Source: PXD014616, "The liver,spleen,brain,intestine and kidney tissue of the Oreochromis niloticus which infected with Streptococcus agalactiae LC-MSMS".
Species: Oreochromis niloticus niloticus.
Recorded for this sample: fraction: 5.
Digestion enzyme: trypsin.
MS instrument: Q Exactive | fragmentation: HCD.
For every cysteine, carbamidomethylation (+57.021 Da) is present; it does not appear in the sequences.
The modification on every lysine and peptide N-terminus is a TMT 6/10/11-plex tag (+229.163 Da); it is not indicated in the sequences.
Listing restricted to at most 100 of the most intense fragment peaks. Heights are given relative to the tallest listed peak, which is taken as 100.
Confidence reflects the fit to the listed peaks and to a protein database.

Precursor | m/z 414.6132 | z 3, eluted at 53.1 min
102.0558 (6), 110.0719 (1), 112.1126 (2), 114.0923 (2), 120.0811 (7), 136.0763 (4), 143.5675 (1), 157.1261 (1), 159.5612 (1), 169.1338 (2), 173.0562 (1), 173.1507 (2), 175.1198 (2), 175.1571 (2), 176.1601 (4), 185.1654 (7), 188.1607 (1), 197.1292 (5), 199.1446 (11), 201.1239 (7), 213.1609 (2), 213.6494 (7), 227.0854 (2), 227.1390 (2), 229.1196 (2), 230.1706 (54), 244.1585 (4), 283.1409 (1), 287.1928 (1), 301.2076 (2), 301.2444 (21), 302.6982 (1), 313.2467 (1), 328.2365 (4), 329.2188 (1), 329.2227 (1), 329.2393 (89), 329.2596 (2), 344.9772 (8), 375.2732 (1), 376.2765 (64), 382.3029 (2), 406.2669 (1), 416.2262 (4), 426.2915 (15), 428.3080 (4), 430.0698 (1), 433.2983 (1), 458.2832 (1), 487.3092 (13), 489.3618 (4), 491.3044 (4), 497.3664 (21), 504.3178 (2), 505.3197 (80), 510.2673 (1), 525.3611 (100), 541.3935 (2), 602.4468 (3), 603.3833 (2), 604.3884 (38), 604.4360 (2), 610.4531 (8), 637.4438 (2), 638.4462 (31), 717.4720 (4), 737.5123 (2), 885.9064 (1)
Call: VPVIVEK
ID confidence: 95%
Modifications: only the fixed ones; Formula: C53[13C]8H106N10[15N]2O14; Bond coverage: 6 of 6; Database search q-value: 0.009; Neutral mass: 1240.818 Da
Fragment matches: b3 = 525.3611, b1 = 329.2393, y2 = 505.3197, y1 = 376.2765, intact tag = 230.1706, y3 = 604.3884, b4 = 638.4462, a1 = 301.2444, a3 = 497.3664, b2 = 426.2915, y2-H2O = 487.3092, a4 = 610.4531, int. VE-CO = 201.1239, int. VI-CO = 185.1654, Imm-E = 102.0558, int. PV = 197.1292, y4 = 717.4720, y2-H2O 2+ = 244.1585, int. PV-CO = 169.1338, int. VE = 229.1196, int. VI = 213.1609, b5 = 737.5123, y3 2+ = 302.6982